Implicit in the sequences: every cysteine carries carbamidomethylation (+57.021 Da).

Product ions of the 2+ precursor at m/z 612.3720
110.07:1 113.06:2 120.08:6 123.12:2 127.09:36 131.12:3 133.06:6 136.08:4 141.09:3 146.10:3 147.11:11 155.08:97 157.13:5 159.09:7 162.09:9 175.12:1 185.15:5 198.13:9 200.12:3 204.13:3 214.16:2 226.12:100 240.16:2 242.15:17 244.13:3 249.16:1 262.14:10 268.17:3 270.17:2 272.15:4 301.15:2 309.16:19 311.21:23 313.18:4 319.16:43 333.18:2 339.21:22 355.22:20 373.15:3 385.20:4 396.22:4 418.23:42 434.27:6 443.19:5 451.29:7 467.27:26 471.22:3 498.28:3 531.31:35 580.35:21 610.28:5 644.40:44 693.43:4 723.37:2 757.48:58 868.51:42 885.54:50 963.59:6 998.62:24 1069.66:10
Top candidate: [Delta:H(2)C(2)]-AGALQLLLVGDK
How sure: very likely, 85%
Calculated monoisotopic mass: 1222.7285 Da; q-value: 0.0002
Ions assigned: a(2) 127.09, y(1) 147.11, b(2) 155.08, internal-LQ-CO 214.16, b(3) 226.12, internal-LQ 242.15, y(2)-H2O 244.13, y(2) 262.14, y(3)-H2O 301.15, a(4) 311.21, y(3) 319.16, b(4) 339.21, y(4) 418.23, y(8)-H2O 2+ 434.27, y(5) 531.31, b(6) 580.35, y(6) 644.40, b(7) 693.43, y(7) 757.48, y(8)-NH3 868.51, y(8) 885.54, y(9) 998.62, y(10) 1069.66

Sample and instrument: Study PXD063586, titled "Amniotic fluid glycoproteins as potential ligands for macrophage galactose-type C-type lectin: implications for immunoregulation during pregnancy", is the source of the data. The sample is from Homo sapiens. The protease used was trypsin. The instrument in this experiment was Orbitrap Exploris 480.